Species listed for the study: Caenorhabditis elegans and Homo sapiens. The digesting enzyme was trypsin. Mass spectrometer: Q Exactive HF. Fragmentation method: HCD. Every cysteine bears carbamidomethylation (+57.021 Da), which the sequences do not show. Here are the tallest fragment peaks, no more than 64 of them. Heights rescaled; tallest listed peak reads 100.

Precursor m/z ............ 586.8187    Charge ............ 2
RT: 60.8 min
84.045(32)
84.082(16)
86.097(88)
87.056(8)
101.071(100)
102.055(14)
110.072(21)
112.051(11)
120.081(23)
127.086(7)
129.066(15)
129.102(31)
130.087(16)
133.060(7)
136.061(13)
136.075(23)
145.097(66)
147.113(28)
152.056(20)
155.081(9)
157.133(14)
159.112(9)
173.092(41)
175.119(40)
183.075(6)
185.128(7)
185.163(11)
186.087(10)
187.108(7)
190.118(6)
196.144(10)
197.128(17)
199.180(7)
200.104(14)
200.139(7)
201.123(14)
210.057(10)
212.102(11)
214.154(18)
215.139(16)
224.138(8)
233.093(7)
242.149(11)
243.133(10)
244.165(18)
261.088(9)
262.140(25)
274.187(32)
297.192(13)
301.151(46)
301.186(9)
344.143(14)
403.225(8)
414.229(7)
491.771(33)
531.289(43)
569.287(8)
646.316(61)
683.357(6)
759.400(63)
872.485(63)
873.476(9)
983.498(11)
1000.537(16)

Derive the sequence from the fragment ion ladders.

The precursor at m/z 586.8187, charge 2+, has a neutral mass of 1171.623 Da.

y series read C-terminus first; origin at water plus a proton (19.018):
y1 175.119: +156.101 = R
y2 274.187: +99.068 = V
y4 531.289: +257.102 = perhaps A + W, or C(+57.02) + P, or E + Q (order unknown)
y5 646.316: +115.027 = D
y6 759.400: +113.084 = L/I
y7 872.485: +113.085 = L/I
y8 1000.537: +128.052 = Q
Gap from the last y ion to MH+: 172.09 = perhaps A + T (order unknown)

b ladder from the N-terminus, baseline proton = 1.007:
b2 173.092: +172.085 = perhaps A + T (order unknown)
b3 301.151: +128.059 = Q

So far the sequence reads [172.085]QLLD[257.102]VR, with masses in place of the unread parts. Mass does not tell L from I, so L stands for either.

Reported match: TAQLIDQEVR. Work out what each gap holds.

Gap 172.085 -> TA (172.085)
Gap 257.102 -> QE (257.101)
Calculated mass 1171.620 Da; observed 1171.623 Da.

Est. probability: 99%
Explained peaks: 84.045 (E-H2O immonium), 86.097 (L/I immonium), 101.071 (Q immonium), 102.055 (E immonium), 145.097 (a_2+), 155.081 (b_2-H2O+), 173.092 (b_2+), 175.119 (y_1+), 200.104 (internal AQ), 214.154 (internal QL-CO), 242.149 (internal QL), 274.187 (y_2+), 301.151 (b_3+), 491.771 (y_8-H2O++), 531.289 (y_4+), 646.316 (y_5+), 759.400 (y_6+), 872.485 (y_7+), 1000.537 (y_8+)